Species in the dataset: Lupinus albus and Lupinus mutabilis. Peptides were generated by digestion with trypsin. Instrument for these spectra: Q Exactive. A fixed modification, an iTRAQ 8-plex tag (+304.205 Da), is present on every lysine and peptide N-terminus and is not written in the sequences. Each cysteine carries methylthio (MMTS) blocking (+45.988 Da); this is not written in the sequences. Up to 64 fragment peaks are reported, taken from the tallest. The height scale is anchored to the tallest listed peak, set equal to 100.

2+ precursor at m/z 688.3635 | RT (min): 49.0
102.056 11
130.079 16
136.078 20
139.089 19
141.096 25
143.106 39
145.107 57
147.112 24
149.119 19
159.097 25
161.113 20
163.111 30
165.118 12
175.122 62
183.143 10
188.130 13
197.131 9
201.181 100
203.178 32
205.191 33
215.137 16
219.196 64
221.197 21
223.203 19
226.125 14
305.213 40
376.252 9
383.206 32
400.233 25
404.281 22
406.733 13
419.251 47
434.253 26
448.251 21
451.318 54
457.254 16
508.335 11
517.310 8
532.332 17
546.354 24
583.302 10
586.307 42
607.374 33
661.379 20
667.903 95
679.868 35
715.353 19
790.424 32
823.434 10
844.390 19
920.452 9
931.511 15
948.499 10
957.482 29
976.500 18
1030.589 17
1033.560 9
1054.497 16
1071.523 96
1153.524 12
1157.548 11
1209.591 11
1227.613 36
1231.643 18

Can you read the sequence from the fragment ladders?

Given a precursor m/z of 688.3635 and a charge of 2+, the neutral mass equals 1374.712 Da.

y ladder (C-terminus first), start = water + proton (19.018):
y1 175.122: +156.104 = R
y3 400.233: +225.111 = a gap that could be P + Q
y4 586.307: +186.074 = W
y5 715.353: +129.046 = E
y6 844.390: +129.037 = E
y7 957.482: +113.092 = L/I
Going from the last y ion to the whole peptide (MH+): 418.24 = N with the terminal +304.21

b-ion ladder, read starting at the N-terminus, from a single proton (1.007):
b1 419.251: +418.244 = N with the terminal +304.21
b2 532.332: +113.081 = L/I
b3 661.379: +129.047 = E
b4 790.424: +129.045 = E
b5 976.500: +186.076 = W
The gap from the last b ion to the whole peptide (MH+, less water) is 381.21, which corresponds to residues left unassigned

Putting the steps together: NLEEW(225.111 Da)R. This is not a full sequence. Each L may be isoleucine.

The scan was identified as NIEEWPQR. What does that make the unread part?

PQ accounts for the 225.111 gap (calc. 225.111).
The whole peptide comes to 1374.720 Da, against 1374.712 measured.

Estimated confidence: almost certain
Peak annotations: 102.06 (imm(E)); 175.12 (y1); 305.21 (intact tag); 383.21 (y3-NH3); 400.23 (y3); 419.25 (b1); 532.33 (b2); 586.31 (y4); 661.38 (b3); 715.35 (y5); 790.42 (b4); 844.39 (y6); 957.48 (y7); 976.50 (b5)